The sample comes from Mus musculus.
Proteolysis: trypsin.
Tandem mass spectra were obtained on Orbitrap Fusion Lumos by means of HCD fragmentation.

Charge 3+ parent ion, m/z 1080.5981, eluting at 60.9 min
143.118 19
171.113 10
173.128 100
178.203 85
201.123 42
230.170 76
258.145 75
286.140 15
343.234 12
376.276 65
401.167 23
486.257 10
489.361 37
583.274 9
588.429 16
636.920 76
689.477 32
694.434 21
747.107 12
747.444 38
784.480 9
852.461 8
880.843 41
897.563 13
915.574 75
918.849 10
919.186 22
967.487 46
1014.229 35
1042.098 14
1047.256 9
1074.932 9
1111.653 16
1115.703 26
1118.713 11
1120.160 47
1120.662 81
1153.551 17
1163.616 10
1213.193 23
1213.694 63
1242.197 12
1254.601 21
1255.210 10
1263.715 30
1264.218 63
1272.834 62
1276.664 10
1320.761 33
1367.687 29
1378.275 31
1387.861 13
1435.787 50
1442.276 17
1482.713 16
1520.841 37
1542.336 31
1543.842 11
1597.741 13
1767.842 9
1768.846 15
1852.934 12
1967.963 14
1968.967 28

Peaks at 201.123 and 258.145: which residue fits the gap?
Gap of 57.022 observed, consistent with residue mass 57.021 for glycine (G).

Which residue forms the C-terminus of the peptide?
K, lysine.

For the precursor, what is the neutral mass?
Mass (neutral) 3238.772 Da, computed as (m/z − 1.00728) × 3.

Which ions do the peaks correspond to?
{"376.276": "y1+", "489.361": "y2+", "588.429": "y3+", "689.477": "y4+", "915.574": "y6+", "1272.834": "y7+", "636.920": "y7++", "1387.861": "y8+", "694.434": "y8++", "1120.160": "y15++", "1213.193": "y17++", "1263.715": "y18++", "201.123": "b2+", "258.145": "b3+", "486.257": "b5+", "1852.934": "b17+", "1967.963": "b18+", "897.563": "y6-H2O+", "1111.653": "y15-NH3++", "1255.210": "y18-NH3++", "583.274": "b6-H2O+", "173.128": "a2+", "1074.932": "precursor-NH3+++", "143.118": "int GI-CO", "171.113": "int GI", "286.140": "int GID", "401.167": "int GIDD", "230.170": "cleaved tag", "1120.662": "y15++ M+1", "1213.694": "y17++ M+1", "1264.218": "y18++ M+1", "1968.967": "b18+ M+1"}

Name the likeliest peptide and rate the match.
TVGIDDLTGEPLIQREDDK[TMT6plex]PETVIK[TMT6plex]
Posterior probability: 0.99
Also possible: none close

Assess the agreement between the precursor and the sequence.
A theoretical m/z of 1080.5974 puts the error at +0.7 ppm.